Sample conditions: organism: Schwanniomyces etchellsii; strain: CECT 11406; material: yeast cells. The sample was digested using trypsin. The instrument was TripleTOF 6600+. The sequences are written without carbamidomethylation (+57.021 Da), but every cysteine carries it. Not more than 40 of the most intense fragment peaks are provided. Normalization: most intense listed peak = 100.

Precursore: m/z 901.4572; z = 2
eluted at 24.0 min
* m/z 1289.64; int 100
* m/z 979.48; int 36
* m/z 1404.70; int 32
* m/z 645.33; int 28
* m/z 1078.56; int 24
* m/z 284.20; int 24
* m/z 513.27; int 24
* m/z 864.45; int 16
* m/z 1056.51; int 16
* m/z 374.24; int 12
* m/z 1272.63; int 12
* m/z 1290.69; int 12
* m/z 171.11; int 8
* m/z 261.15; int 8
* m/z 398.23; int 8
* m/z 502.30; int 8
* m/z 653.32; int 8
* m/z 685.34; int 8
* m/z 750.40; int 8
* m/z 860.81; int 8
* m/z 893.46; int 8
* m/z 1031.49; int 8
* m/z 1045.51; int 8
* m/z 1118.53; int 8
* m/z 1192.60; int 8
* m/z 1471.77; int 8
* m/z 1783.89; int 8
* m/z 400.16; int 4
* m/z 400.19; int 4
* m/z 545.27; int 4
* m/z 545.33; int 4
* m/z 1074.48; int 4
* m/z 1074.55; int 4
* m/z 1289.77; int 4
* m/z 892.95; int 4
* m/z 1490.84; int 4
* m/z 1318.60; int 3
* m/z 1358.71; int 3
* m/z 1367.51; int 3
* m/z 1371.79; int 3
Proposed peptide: GLINDPNVDNTFQINK
Estimated probability: 99%
Competing matches: -
Modified residues: none; Calculated mass: 1800.9006 Da; Mass error: -0.4 ppm; Explained intensity: 68%; Bonds covered: 11 of 15; Neutral mass: 1800.900 Da
Labelled peaks: 374.24 [y3 +INK], 502.30 [y4 +Q], 750.40 [y6 +TF], 864.45 [y7 +N], 979.48 [y8 +D], 1078.56 [y9 +V], 1192.60 [y10 +N], 1289.64 [y11 +P], 645.33 [y11²⁺], 1404.70 [y12 +D], 171.11 [b2 +GL], 284.20 [b3 +I], 513.27 [b5 +ND], 1272.63 [y11-NH3], 892.95 [precursor-NH3²⁺]